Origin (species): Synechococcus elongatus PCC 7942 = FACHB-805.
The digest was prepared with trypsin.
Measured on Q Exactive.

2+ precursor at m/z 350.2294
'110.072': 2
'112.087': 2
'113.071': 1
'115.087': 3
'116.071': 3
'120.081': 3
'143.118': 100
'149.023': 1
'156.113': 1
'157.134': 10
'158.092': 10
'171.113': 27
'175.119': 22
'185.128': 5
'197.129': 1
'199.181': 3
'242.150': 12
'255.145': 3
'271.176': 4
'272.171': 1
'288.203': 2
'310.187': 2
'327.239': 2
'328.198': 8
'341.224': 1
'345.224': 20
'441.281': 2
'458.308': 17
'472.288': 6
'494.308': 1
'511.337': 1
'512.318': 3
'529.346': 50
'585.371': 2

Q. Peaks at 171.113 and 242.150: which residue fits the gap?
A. Observed 71.037, residue mass 71.037, matched to alanine (A).

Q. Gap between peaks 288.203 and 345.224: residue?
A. The residue matching the gap of 57.021 is glycine (G), residue mass 57.021.

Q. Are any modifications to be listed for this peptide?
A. No, none to report.

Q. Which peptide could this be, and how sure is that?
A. GIALGLR [0.99]

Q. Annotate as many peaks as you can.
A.
| m/z | ion |
|---|---|
| 143.118 | a2 |
| 529.346 | y5 |
| 171.113 | b2 |
| 175.119 | y1 |
| 345.224 | y3 |
| 458.308 | y4 |
| 242.150 | b3 |
| 158.092 | y1-NH3 |
| 157.134 | IA-CO internal |
| 328.198 | y3-NH3 |
| 185.128 | IA internal |
| 271.176 | y2-NH3 |
| 512.318 | y5-NH3 |
| 441.281 | y4-NH3 |
| 288.203 | y2 |
| 112.087 | immonium R-NH3 |
| 341.224 | prec-H2O²⁺ |

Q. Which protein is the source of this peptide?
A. TPR repeat (Synpcc7942_0561, Q31QS6), residues 214 to 220; number of other genes with the same peptide: 1.

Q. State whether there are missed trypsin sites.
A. Zero missed sites.